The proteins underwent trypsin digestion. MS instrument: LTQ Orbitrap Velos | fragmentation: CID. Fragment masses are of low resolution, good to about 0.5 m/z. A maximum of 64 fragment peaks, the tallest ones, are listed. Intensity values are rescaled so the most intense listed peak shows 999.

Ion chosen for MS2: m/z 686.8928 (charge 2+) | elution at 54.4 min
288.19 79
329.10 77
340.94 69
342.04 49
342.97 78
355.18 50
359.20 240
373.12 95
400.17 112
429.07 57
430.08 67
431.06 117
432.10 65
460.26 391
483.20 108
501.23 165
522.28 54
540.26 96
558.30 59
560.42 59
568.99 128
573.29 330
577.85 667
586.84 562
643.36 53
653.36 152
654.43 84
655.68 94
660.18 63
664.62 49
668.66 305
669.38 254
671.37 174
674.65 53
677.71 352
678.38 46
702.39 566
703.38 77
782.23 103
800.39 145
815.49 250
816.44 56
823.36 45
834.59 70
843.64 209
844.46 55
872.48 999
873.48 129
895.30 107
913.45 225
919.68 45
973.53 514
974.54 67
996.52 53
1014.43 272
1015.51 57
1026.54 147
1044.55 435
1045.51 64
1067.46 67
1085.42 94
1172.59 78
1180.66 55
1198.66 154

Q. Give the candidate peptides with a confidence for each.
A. SLQATGLEITAIR
Confidence: 99%
Other possibilities: none

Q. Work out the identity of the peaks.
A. [(872.48, "y8"), (577.85, "y11-H2O²⁺"), (702.39, "y6"), (586.84, "y11²⁺"), (973.53, "y9"), (1044.55, "y10"), (460.26, "y4"), (677.71, "parent-H2O²⁺"), (573.29, "y5"), (1014.43, "b10"), (815.49, "y7"), (359.20, "y3"), (913.45, "b9"), (671.37, "b7"), (501.23, "b5"), (1198.66, "b12"), (653.36, "b7-H2O"), (1026.54, "y10-H2O"), (800.39, "b8"), (873.48, "y8 M+1"), (400.17, "b4"), (483.20, "b5-H2O"), (540.26, "b6-H2O"), (1085.42, "b11"), (654.43, "b7-H2O M+1"), (288.19, "y2"), (1172.59, "y11"), (329.10, "b3"), (703.38, "y6 M+1"), (974.54, "y9 M+1"), (1067.46, "b11-H2O"), (1045.51, "y10 M+1"), (558.30, "b6"), (1015.51, "b10 M+1"), (816.44, "y7 M+1"), (1180.66, "b12-H2O"), (996.52, "b10-H2O")]

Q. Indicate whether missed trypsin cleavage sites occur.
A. No missed sites.

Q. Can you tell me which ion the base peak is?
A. Peak m/z 872.48 -> y8: the last 8 residues (GLEITAIR), charge 1+.

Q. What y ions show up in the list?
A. y2, y3, y4, y5, y6, y7, y8, y9, y10 and y11.